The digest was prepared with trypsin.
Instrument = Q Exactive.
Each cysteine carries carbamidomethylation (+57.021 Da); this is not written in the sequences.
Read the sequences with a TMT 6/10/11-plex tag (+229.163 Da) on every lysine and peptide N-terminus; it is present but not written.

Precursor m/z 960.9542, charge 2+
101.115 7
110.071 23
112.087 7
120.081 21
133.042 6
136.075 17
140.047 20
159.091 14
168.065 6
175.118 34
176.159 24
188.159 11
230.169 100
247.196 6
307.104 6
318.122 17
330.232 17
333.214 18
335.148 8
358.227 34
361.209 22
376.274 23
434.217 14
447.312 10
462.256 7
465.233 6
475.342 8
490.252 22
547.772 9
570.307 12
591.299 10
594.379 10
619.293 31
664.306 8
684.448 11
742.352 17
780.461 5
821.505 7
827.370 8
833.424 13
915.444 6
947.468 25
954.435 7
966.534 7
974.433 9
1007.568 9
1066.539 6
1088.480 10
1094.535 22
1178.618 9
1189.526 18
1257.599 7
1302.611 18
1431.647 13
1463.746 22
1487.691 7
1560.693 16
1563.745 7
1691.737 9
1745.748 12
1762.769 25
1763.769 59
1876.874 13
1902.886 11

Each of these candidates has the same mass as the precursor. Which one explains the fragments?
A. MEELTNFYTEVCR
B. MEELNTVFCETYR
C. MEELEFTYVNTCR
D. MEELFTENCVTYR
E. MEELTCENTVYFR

Answer: A
In terms of matched b and y ions, the counts are 19 for A, 10 for B, 9 for C, 8 for D and 10 for E.

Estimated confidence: firm
Fragment ions: imm(R-NH3) (112.087), imm(F) (120.081), imm(C(cam)) (133.042), imm(Y) (136.075), y(1) (175.118), whole tag (230.169), y(2)-NH3 (318.122), a(1) (333.214), y(2) (335.148), b(1) (361.209), y(3) (434.217), a(2) (462.256), b(2) (490.252), a(3) (591.299), b(3) (619.293), y(5) (664.306), y(6) (827.370), b(5) (833.424), b(6) (947.468), y(7) (974.433), a(7) (1066.539), y(8) (1088.480), b(7) (1094.535), y(9) (1189.526), b(8) (1257.599), y(10) (1302.611), y(11) (1431.647), b(10) (1487.691), y(12) (1560.693)